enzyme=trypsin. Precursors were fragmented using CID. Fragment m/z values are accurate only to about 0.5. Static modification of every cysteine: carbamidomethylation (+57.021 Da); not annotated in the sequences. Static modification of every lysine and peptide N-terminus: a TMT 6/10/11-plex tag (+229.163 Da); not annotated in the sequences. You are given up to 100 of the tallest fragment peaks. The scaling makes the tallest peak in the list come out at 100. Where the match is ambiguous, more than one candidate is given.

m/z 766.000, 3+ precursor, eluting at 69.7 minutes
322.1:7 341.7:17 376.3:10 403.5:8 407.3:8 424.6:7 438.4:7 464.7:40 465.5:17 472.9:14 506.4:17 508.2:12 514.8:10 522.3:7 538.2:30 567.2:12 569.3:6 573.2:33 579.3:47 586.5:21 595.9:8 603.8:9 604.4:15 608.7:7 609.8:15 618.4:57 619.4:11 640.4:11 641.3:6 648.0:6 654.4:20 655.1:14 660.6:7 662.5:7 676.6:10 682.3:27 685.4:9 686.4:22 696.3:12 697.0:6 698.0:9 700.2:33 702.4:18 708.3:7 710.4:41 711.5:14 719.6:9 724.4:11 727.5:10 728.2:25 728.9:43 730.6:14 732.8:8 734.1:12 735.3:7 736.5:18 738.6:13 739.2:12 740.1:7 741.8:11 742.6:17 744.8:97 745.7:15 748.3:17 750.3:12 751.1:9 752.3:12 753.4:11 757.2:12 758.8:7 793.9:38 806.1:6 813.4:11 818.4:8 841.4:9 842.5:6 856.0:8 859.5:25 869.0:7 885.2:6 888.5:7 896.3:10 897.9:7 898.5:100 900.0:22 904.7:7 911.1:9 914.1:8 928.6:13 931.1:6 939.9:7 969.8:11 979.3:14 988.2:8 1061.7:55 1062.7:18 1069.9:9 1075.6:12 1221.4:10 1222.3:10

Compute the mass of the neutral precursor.
Take the m/z, subtract 1.00728, multiply what remains by 3, and you get 2294.978 Da.

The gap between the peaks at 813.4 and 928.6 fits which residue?
Observed 115.2, residue mass 115.0, matched to aspartate (D).

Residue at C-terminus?
The residue is arginine (R).

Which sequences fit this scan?
VTHDMDM[+15.9949]CYGMMGSLFR - good

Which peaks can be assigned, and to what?
y2 +FR	322.1
y4 +SL	522.3
y5 +G	579.3
y6 +M	710.4
y7 +M	841.4
y8 +G	898.5
y10 +CY	1221.4
y12(2+) +DM[+15.9949]	742.6
b3 +VTH	567.2
b4 +D	682.3
b4(2+)	341.7
b5 +M	813.4
b5(2+)	407.3
b6 +D	928.6
b6(2+)	464.7
b7 +M[+15.9949]	1075.6
b7(2+)	538.2
b8(2+) +C	618.4
b9(2+) +Y	700.2
b11(2+) +GM	793.9
b12(2+) +M	859.5
b16(2+) or y9	1061.7
y6 iso1	711.5
y7 iso1	842.5